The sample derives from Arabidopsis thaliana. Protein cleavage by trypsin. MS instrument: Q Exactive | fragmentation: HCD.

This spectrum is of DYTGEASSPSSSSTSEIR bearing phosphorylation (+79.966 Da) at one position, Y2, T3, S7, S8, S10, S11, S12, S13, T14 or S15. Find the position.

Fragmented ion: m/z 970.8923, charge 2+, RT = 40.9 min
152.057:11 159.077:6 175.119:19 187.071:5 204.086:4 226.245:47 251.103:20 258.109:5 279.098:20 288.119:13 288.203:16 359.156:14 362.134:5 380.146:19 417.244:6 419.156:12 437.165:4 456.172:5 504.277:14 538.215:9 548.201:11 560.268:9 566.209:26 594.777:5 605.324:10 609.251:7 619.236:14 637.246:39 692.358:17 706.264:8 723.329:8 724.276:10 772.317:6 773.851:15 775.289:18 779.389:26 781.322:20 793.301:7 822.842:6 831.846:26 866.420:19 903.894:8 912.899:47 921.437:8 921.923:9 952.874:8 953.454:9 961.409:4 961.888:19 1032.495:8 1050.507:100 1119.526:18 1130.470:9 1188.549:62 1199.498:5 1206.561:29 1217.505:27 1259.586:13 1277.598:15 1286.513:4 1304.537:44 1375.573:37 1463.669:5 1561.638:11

S8 fits y_11^2 at 609.251, b_7 at 724.276 and y_11 at 1217.505; the alternative, S7, fails to. Take y_9 at 953.454 and y_10 at 1050.507: this evidence fits S8 and not S10. The evidence from y_8 at 866.420, y_9 at 953.454 and y_10 at 1050.507 fits S8 and not S11. S8 is the site: DYTGEASS(ph)PSSSSTSEIR.

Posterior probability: 99%
Assignments: int(TG) (159.077), y_1 (175.119), int(GE) (187.071), a_2 (251.103), int(GEA) (258.109), b_2 (279.098), int(TGE) (288.119), y_2 (288.203), int(TGEA) (359.156), b_3-18 (362.134), b_3 (380.146), y_3 (417.244), b_4-18 (419.156), b_4 (437.165), y_4 (504.277), a_5 (538.215), b_5-18 (548.201), y_11-98^2 (560.268), b_5 (566.209), y_5 (605.324), y_11^2 (609.251), b_6-18 (619.236), b_6 (637.246), y_6 (692.358), b_7-18 (706.264), b_7 (724.276), y_15-18^2 (772.317), y_7 (779.389), y_15^2 (781.322), b_8-98 (793.301), y_16-18^2 (822.842), y_16^2 (831.846), y_8 (866.420), y_9 (953.454), prec-18^2 (961.888), y_10-18 (1032.495), y_10 (1050.507), y_11-98 (1119.526), y_11-18 (1199.498), y_12-98 (1206.561), y_11 (1217.505), y_13-98 (1277.598), y_12 (1304.537), y_13 (1375.573), y_15-98 (1463.669), y_15 (1561.638)